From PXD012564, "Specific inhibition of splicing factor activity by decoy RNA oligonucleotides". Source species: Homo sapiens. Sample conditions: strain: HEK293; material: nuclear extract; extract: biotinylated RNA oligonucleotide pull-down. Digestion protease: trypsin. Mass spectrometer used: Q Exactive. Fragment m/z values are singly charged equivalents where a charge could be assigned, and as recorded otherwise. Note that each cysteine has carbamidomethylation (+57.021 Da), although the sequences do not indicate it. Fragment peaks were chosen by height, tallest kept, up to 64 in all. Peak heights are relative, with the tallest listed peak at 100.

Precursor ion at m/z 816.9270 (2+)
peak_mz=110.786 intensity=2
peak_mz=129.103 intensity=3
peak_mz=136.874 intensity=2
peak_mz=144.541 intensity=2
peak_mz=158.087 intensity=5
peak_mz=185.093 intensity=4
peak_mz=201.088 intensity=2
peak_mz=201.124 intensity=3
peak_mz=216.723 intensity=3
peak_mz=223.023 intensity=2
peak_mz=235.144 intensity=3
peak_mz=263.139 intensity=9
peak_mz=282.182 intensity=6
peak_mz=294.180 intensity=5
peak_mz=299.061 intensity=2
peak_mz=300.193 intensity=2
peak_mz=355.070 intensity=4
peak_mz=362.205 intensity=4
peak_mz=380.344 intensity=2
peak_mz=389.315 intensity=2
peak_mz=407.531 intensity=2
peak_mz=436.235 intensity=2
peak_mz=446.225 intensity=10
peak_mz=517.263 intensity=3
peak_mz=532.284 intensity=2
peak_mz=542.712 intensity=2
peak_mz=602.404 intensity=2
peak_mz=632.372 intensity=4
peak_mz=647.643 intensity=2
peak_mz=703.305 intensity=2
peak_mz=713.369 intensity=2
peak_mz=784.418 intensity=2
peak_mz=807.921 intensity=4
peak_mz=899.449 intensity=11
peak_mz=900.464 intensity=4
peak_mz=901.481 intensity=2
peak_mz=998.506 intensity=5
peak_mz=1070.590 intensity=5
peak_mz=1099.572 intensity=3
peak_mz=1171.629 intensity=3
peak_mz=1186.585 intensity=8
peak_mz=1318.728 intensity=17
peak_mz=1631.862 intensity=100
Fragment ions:
ion	m/z
y4+	446.23
y5+ +A	517.26
y8+ +APV	784.42
y9+ +D	899.45
y10+ +V	998.51
y11+ +T	1099.57
y12+ +S	1186.59
b2+ +LS	201.12
b3+ +V	300.19
y1-H2O+	129.10
b3-H2O+	282.18
precursor-H2O++	807.92
First choice: LSVFSTVDAPVAPSDK [very strong]
PTMs: none; Elemental formula: C73H117N17O25; Calculated mass: 1631.8407 Da; Explained intensity: 23%; Bond coverage: 9 of 15; Organism: Homo sapiens